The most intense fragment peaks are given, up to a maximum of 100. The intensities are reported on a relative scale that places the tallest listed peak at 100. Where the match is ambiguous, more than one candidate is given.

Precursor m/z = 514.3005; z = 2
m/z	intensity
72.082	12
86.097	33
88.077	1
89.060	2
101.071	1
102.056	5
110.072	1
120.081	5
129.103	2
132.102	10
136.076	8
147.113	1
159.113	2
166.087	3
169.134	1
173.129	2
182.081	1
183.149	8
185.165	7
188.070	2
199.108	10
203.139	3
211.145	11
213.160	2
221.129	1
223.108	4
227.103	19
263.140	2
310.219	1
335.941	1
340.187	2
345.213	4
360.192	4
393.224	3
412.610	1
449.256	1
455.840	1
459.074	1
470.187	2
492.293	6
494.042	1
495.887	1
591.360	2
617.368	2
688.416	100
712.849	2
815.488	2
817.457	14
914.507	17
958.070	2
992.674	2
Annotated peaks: 166.087 [y1 +F], 393.224 [y3 +AR], 492.293 [y4 +V], 591.360 [y5 +V], 688.416 [y6 +P], 817.457 [y7 +E], 914.507 [y8 +P], 211.145 [b2 +LP], 340.187 [b3 +E], 617.368 [b6-18], 183.149 [a2], 199.108 [int PE-28], 227.103 [int PE], 72.082 [Imm-V], 86.097 [Imm-L/I], 102.056 [Imm-E], 120.081 [Imm-F]
Interpretation: LPEPVVARF 99%
Chemical formula: C49H78N12O12 | Precursor error: +0.2 ppm | Matched intensity: 76% | Bonds covered: 7 of 8 | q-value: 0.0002 | Taxon: Homo sapiens | Neutral mass: 1026.586 Da | Residues whose order the peaks leave open: A7-R8

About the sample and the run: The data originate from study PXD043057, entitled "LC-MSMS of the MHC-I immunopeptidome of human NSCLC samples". Derived from Homo sapiens. Experimental condition: material: lung tumor tissue; clinical group: non-small cell lung carcinoma; extract: MHC class I immunoprecipitation (W6/32), eluted peptides. No protease digestion was performed before the peptides were measured. Run on orbitrap.